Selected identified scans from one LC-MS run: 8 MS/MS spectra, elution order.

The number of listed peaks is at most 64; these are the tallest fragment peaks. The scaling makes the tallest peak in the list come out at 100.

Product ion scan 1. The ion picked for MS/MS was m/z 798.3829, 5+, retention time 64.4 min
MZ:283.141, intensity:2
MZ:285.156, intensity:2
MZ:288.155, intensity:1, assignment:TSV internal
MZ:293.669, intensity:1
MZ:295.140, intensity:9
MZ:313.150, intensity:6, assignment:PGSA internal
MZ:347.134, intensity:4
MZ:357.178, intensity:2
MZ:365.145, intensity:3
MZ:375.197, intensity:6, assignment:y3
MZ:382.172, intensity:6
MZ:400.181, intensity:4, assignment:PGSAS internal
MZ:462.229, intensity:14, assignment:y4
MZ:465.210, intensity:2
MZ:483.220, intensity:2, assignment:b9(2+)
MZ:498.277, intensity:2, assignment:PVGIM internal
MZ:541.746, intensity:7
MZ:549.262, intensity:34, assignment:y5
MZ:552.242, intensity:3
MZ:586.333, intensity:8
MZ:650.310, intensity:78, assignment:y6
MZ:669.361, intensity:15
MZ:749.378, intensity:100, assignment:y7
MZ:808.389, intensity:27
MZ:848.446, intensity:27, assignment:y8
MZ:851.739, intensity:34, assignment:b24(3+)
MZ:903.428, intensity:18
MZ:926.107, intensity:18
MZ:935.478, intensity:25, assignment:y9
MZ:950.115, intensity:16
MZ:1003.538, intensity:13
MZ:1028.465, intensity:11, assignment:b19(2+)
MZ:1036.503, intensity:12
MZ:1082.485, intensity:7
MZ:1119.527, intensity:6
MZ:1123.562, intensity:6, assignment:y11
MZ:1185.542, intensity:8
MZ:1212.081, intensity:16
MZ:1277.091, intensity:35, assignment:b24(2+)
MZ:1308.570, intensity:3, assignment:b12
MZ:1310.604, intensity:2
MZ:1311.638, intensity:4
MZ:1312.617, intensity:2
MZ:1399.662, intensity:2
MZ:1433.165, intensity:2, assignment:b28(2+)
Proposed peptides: {"ALMGSFDDKVEDHGVVMSHPVGIMPGSASTSVVTSSEAR": "very likely"}

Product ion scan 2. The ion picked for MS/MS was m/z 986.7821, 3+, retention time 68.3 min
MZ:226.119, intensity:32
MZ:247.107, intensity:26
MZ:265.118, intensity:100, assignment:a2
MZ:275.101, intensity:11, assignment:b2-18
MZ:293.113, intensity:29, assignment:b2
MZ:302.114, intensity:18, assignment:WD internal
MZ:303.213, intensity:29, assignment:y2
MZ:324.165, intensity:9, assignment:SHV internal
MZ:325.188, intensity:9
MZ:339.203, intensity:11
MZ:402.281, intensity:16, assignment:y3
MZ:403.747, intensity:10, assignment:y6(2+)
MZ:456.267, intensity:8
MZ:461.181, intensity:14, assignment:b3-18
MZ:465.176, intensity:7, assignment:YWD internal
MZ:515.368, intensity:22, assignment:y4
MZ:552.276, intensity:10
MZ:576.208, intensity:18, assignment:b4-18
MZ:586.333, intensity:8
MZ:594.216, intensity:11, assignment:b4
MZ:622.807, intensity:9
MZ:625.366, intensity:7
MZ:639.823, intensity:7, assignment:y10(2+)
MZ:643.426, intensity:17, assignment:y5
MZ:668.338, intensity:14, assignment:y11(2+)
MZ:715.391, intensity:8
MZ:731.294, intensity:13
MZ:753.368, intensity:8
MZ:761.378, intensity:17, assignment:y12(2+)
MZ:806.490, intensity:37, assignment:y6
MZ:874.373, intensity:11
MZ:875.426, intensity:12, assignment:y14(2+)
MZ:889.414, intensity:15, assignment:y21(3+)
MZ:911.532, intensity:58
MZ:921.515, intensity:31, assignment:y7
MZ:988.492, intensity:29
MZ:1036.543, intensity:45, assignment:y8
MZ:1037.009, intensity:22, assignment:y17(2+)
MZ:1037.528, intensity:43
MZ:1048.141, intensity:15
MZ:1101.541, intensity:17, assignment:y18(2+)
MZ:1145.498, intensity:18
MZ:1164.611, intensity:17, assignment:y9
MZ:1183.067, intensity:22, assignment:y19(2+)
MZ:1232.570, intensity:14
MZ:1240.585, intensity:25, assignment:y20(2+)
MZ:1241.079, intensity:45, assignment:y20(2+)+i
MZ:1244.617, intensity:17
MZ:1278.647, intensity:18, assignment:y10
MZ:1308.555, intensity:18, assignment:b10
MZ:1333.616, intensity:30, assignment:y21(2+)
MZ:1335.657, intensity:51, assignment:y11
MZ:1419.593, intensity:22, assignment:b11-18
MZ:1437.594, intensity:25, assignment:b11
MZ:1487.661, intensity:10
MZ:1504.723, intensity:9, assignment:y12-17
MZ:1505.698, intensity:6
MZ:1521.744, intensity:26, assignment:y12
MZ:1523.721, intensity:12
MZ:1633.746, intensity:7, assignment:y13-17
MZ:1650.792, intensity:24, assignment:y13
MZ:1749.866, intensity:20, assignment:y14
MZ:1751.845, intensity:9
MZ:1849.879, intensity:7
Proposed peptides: {"EYWDYESHVVEWGNQDDYQLVRK": "near certain"}

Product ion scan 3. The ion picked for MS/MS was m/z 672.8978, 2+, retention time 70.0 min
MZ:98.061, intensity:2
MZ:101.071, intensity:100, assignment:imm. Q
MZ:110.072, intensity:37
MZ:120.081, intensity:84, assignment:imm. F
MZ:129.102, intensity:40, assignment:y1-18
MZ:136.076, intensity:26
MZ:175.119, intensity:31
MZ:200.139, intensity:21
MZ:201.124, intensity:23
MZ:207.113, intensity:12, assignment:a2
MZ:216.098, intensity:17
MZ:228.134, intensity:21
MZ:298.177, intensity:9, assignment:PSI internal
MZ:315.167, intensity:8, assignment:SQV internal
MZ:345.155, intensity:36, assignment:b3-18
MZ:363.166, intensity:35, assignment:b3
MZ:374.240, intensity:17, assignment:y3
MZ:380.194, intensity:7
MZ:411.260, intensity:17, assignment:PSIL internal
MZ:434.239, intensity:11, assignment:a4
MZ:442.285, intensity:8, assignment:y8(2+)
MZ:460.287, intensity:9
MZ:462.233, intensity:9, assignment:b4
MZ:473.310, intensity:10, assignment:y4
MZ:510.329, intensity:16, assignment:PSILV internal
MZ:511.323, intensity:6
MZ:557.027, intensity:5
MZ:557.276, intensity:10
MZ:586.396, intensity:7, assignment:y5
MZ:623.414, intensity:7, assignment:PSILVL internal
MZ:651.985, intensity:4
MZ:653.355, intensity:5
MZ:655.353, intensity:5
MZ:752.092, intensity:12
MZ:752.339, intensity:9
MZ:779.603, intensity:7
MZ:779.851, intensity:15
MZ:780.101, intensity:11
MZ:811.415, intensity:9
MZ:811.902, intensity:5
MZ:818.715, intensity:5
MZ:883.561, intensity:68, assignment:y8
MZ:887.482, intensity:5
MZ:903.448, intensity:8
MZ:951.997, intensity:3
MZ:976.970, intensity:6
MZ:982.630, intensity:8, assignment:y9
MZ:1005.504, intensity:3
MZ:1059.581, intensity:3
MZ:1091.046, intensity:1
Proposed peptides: {"FSQVPSILVLNK": "very likely"}

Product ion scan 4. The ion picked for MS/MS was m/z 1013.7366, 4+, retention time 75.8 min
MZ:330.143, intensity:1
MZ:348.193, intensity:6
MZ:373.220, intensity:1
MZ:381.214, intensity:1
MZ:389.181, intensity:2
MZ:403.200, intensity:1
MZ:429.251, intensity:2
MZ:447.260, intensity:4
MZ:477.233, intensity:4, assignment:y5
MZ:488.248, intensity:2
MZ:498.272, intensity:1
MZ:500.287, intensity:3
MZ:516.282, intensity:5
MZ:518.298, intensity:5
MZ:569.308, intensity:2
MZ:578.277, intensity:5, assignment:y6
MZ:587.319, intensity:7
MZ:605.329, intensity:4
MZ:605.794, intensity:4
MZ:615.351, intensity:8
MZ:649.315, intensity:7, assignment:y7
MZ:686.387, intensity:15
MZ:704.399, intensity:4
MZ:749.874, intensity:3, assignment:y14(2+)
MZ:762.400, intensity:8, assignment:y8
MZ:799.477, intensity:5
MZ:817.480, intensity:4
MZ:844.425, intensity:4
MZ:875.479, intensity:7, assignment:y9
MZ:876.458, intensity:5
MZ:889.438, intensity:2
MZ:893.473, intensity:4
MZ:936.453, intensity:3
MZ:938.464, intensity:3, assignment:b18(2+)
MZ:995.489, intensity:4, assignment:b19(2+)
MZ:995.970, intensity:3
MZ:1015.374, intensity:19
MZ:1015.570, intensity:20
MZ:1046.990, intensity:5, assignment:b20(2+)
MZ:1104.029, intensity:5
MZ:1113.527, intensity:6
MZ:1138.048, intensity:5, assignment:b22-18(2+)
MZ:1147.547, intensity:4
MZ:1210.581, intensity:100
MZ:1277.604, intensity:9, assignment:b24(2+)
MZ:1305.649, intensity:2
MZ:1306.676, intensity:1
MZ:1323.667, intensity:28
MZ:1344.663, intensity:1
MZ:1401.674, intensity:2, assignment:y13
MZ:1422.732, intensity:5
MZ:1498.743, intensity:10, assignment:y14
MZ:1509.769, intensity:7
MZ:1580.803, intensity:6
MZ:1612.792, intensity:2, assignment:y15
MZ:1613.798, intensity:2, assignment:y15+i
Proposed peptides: {"SNTTSKPSHLVDAHTAEVNCLSFNPYSEFILATGSADK": "very likely"}
Looks chimeric with: SFLVASVLPGPDGNVNSPTR, charge 2, m/z 1014.03; its peaks: b3 at 348.193; y3 at 373.220; b4 at 447.260; b5 at 518.298; b6 at 605.329; b7 at 704.399; b8 at 817.480; y8 at 844.425; y11 at 1113.527; y12 at 1210.581; y13 at 1323.667; y14 at 1422.732; y15 at 1509.769; y16 at 1580.803

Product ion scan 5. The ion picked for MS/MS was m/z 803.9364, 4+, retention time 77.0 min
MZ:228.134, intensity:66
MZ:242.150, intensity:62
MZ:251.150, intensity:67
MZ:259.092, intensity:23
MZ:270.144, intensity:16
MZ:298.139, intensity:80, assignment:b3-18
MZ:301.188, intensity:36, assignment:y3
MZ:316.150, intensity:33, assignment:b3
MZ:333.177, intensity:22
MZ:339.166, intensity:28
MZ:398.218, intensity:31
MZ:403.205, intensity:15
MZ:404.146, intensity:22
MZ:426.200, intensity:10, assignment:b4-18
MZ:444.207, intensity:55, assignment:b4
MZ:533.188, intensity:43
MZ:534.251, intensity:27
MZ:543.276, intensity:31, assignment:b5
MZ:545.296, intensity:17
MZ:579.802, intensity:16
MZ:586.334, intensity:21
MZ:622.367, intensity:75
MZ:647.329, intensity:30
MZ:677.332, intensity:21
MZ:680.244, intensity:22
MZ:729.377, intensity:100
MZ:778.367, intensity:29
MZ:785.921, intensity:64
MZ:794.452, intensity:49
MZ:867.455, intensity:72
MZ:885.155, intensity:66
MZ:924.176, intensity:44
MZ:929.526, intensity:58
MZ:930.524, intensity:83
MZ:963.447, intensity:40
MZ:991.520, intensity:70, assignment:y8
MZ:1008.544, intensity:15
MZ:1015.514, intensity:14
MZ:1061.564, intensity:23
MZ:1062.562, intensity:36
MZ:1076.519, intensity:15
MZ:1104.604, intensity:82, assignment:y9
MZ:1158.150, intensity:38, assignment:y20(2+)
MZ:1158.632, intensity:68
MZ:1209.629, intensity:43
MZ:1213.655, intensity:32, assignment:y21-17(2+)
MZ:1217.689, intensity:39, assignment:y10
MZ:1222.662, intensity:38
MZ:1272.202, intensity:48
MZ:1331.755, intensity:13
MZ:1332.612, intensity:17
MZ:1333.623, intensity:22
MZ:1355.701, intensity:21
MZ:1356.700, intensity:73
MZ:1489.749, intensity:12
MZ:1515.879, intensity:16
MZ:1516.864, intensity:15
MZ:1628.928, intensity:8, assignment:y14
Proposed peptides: {"DSLQVQVQGNQIHHLGQLLLEEYRLPGK": "very likely"}

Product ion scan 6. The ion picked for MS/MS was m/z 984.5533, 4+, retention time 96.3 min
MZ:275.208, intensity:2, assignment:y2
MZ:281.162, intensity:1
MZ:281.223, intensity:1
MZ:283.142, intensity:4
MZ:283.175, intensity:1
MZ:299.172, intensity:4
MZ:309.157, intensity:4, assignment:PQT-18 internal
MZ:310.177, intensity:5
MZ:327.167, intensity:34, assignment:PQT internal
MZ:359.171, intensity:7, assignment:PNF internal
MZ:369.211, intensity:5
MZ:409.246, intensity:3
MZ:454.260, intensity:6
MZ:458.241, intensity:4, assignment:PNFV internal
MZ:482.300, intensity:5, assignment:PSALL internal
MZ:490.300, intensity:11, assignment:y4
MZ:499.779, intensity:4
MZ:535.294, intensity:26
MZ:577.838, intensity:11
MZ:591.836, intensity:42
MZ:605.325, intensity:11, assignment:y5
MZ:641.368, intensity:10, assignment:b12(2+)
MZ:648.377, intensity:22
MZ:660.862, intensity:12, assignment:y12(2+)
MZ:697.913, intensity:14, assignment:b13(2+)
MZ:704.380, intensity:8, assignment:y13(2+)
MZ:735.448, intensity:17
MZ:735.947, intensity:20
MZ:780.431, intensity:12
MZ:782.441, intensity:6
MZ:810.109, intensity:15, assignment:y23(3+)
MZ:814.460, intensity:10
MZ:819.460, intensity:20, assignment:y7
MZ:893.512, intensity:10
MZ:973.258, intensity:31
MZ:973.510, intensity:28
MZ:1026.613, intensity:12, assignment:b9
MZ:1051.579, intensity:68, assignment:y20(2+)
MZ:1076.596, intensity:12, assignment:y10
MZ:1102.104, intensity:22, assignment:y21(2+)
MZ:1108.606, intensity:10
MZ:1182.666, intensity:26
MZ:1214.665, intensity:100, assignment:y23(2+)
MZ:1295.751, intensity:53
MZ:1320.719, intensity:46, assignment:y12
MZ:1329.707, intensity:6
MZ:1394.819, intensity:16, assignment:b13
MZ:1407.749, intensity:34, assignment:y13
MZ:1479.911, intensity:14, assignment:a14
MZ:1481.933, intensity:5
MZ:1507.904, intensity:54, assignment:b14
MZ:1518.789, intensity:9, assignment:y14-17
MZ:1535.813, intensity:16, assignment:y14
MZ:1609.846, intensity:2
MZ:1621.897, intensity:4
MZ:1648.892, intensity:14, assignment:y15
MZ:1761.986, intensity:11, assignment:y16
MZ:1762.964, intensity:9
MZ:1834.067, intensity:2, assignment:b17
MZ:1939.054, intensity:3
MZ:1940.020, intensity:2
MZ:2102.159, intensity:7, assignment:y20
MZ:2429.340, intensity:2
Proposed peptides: {"VLPNFVSRLPSALLPQTPGSVLLQSPFSAVTLDQSKK": "very likely"}

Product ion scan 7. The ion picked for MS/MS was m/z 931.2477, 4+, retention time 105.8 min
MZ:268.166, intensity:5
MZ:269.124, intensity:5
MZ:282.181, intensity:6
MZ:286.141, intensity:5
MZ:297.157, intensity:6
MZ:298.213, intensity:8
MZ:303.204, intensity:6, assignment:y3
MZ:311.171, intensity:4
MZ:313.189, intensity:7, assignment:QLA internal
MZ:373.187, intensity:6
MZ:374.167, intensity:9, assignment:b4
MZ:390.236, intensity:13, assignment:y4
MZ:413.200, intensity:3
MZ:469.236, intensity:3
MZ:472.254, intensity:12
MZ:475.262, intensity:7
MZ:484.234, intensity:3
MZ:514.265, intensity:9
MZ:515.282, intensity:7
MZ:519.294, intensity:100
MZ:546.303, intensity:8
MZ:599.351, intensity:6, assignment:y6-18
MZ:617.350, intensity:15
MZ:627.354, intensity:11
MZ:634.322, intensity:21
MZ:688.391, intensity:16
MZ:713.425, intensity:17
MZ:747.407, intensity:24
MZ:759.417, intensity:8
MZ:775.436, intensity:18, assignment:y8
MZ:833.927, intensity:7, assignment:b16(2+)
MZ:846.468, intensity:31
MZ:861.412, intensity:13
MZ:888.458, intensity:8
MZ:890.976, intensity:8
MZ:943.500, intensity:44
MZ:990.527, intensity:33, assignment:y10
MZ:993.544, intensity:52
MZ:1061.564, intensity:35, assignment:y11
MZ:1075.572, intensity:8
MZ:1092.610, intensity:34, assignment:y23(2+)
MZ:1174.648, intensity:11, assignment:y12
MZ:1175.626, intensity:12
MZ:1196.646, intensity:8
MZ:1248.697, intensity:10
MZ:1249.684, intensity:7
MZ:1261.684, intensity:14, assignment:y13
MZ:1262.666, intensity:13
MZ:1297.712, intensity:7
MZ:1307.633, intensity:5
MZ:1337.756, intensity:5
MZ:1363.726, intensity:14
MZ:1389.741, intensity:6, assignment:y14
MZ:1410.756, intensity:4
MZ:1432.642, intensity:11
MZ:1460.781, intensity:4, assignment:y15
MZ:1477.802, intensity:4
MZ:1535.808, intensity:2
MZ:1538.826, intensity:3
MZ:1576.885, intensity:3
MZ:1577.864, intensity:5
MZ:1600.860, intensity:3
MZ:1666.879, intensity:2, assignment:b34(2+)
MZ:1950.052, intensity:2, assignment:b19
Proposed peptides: {"TSANPLTTLSSHLSQQLAVAAGLAQSLASQSANISGVK": "very likely"}

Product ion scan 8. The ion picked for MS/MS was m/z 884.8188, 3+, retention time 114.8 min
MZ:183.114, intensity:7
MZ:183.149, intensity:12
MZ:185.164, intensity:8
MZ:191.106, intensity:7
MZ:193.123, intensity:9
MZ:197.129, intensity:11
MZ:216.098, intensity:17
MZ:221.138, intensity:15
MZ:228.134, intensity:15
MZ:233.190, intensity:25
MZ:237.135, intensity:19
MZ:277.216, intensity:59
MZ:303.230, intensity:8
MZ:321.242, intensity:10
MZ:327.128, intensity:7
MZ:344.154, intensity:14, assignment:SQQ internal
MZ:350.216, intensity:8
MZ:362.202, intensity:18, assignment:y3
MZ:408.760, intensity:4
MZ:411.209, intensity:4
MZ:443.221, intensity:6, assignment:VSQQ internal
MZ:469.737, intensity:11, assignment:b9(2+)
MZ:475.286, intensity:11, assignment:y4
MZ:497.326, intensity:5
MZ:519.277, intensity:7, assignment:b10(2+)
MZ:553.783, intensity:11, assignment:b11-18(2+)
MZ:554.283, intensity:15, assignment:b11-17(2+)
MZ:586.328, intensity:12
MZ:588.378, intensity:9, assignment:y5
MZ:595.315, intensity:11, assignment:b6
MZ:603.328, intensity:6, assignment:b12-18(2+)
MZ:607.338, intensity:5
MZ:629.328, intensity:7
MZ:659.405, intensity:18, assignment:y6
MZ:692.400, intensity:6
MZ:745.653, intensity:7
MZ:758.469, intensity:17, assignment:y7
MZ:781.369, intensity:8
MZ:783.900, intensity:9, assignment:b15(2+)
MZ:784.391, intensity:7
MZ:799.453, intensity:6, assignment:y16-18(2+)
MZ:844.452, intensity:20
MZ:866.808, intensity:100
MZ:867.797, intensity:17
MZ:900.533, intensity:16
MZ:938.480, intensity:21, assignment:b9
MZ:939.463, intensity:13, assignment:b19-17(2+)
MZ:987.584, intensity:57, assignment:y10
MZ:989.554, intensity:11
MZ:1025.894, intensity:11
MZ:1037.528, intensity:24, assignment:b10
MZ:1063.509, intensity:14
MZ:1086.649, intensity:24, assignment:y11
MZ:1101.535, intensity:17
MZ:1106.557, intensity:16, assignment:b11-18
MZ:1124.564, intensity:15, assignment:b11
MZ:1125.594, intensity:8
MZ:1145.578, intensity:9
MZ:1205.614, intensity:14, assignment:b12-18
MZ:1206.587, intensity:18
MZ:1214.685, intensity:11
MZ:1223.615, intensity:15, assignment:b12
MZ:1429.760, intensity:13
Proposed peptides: {"ALSSHVSQQVSVSQQVSAAVALLSQK": "very likely"}

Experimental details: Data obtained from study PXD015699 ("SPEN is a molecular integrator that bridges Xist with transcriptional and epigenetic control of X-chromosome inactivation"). The analysed material came from Mus musculus. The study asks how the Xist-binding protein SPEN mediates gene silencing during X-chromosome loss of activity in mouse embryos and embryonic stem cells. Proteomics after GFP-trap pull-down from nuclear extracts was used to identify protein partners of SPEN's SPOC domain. Experimental condition: material: nuclear extract; extract: GFP-trap immunoprecipitate. Proteins were cut into peptides with trypsin. Fragment spectra were generated by HCD and measured on Q Exactive HF-X.